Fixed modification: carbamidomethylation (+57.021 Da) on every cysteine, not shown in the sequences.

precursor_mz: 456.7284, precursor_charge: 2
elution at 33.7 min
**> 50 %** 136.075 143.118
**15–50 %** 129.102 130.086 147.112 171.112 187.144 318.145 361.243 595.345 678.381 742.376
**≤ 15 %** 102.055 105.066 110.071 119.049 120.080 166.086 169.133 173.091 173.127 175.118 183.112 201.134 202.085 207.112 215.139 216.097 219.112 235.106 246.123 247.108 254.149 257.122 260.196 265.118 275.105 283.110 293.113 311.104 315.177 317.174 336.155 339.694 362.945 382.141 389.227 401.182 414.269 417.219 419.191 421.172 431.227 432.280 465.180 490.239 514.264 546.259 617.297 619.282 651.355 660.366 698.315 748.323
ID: TLYEQMK
Confidence in the match: weak, 55%
Matched peaks:
mz,ion
147.112,y1
698.315,y5
215.139,b2
129.102,y1-H2O
130.086,y1-NH3
617.297,b5-H2O
748.323,b6-H2O
187.144,a2
421.172,internal YEQ
102.055,imm E
136.075,imm Y
Likely also present: AVM(ox)YATLK (2+), giving b2 171.112, y2 260.196, y3 361.243, y4 432.280, y5 595.345, y6 742.376

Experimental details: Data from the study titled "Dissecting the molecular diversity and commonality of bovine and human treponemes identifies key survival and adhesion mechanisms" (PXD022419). Experimental condition: material: cell pellet. Cleavage enzyme: trypsin. Instrument of acquisition: Q Exactive.